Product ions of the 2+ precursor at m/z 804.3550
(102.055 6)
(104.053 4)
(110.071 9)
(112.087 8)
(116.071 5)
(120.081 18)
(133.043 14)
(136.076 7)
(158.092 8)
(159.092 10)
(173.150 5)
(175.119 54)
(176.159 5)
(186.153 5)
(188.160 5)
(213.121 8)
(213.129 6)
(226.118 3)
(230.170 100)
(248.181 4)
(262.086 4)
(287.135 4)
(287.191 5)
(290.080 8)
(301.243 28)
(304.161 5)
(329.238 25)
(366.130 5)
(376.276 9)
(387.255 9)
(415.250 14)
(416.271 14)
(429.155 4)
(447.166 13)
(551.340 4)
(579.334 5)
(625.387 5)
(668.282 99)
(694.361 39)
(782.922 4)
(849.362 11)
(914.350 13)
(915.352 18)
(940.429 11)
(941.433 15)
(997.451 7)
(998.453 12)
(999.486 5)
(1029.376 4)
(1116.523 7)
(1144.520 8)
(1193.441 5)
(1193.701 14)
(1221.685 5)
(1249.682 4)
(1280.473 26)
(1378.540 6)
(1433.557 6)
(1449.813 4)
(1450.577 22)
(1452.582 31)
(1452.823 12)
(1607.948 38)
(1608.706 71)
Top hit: (tmt)-VSYDMDGFC(cam)ER
P(correct): 0.99
Alternatives: none
Formula: C65[13C]4H103N16[15N]O23S2; Monoisotopic mass: 1606.6959 Da; Error: -0.3 ppm; Explained intensity: 54%; Organism: Homo sapiens; Neutral mass: 1606.695 Da; Order not shown by the fragments: M5-D6
Peaks accounted for:
m/z 102.055: imm E
m/z 104.053: imm M
m/z 112.087: imm R-NH3
m/z 120.081: imm F
m/z 133.043: imm C(cam)
m/z 136.076: imm Y
m/z 158.092: y1-NH3
m/z 175.119: y1
m/z 230.170: intact tag
m/z 287.135: y2-NH3
m/z 301.243: a1
m/z 304.161: y2
m/z 329.238: b1
m/z 366.130: internal-SYD
m/z 416.271: b2
m/z 447.166: y3-NH3
m/z 551.340: a3
m/z 579.334: b3
m/z 668.282: y5
m/z 694.361: b4
m/z 914.350: y7
m/z 940.429: b6
m/z 997.451: b7
m/z 1029.376: y8
m/z 1116.523: a8
m/z 1144.520: b8

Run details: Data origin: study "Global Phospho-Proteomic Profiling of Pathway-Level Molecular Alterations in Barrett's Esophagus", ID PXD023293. The origin of the sample is Homo sapiens. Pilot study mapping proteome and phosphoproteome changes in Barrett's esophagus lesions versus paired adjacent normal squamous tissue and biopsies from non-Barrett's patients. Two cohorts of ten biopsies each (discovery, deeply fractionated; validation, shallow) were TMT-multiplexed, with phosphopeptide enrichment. The sample: material: esophageal biopsy; multiplexed: Barrett's esophagus, paired adjacent normal and non-Barrett's control biopsies. The protease here was trypsin. Acquired on Q Exactive HF-X. Fragment peaks have been charge-reduced to 1+ wherever their charge could be determined.